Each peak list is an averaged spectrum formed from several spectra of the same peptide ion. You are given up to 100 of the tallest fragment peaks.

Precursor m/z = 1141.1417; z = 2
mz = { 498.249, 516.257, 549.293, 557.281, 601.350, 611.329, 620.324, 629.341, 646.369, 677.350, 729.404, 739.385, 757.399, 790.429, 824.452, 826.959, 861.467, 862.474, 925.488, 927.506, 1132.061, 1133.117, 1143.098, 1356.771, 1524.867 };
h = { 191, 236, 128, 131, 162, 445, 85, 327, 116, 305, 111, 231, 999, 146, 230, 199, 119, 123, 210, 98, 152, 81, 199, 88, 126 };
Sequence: SLLDSIQPAPTALLALGAATTTR
Confidence in the match: very likely
Monoisotopic mass: 2280.2689 Da
Intensity explained: 81%
Bonds covered: 9 of 22
Order not fixed by the main ion series: S1-S5, P8-A9, P10-L14, A19-R23
Identified fragments: 757.40 = b(7), 611.33 = b(6)-H2O, 629.34 = b(6), 677.35 = y(7), 516.26 = b(5), 739.39 = b(7)-H2O, 925.49 = b(9), 826.96 = y(17)^2+, 498.25 = b(5)-H2O, 601.35 = a(6), 790.43 = y(8), 549.29 = y(5), 1524.87 = y(16), 862.47 = y(9) isotope, 861.47 = y(9), 729.40 = a(7), 1356.77 = y(14), 620.32 = y(6)

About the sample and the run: Origin (species): Zea mays. Spectra were acquired by CID fragmentation.